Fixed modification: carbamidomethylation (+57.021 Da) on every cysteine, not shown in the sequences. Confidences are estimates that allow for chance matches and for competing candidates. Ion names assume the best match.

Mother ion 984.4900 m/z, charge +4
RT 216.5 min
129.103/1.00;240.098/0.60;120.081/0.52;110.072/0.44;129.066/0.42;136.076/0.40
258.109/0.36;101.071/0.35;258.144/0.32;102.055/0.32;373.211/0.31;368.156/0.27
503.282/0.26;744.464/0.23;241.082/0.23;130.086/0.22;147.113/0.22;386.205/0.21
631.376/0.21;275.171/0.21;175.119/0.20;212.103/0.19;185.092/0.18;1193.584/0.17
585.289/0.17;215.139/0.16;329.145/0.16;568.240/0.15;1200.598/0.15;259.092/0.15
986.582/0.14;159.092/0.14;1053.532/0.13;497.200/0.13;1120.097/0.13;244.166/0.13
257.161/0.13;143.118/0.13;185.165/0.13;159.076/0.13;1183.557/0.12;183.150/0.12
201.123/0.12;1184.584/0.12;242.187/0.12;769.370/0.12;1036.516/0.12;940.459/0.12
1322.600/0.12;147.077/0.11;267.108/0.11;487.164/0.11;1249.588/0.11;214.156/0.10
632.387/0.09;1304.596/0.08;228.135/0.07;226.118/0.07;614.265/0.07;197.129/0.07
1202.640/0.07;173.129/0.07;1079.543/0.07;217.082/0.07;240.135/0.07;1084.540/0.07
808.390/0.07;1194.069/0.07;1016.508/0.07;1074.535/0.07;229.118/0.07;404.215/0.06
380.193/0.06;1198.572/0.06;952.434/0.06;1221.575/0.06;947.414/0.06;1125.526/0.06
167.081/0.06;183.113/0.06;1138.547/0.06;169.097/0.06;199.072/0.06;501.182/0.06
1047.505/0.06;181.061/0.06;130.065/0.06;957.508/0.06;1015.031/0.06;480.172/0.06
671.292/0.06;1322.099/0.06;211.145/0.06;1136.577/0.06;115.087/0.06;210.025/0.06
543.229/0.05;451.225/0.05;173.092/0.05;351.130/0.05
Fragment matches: immonium Q 101.071; a1+ 102.055; immonium H 110.072; y1-H2O+ 129.103; y1-NH3+ 130.086; y1+ 147.113; b2-H2O+ 240.098; b2-NH3+ 241.082; y2-H2O+ 257.161; b2+ 258.109; y2-NH3+ 258.144; y2+ 275.171; internal QEA 329.145; b3-H2O+ 368.156; internal IEH 380.193; y3-H2O+ 386.205; y3+ 404.215; b4-H2O+ 497.200; y4+ 503.282; b5-H2O+ 568.240; y5+ 631.376; y6+ 744.464; b24+++ 940.459; b8-H2O+ 947.414; y16++ 957.508; y8+ 986.582; y17++ 1015.031; y20-NH3++ 1184.584; b20-H2O++ 1193.584; b20-NH3++ 1194.069; y10+ 1202.640; b11-H2O+ 1304.596; b22-H2O++ 1322.099; b11+ 1322.600
Peptide: EQQEAIEHIDEVQNEIDRLNEQASEEILKVEQK selected as M+1, very likely, 85%
Theoretical neutral mass: 3932.9239 Da; Matched intensity: 50%; Organism: Homo sapiens; Observed mass: 3933.931 Da (M+1 peak); Residues whose order the peaks leave open: E1-Q2, Q3-E11, V12-I16, R18-A23, E26-I27

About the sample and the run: The sample analysed here came from Homo sapiens. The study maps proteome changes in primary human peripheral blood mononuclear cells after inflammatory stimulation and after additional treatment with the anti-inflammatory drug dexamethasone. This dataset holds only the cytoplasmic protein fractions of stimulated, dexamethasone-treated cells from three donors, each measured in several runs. Experimental condition: material: peripheral blood mononuclear cells; treatment: inflammatory stimulation plus dexamethasone; extract: cytoplasmic proteins. The protease used was trypsin. Fragmentation technique: HCD.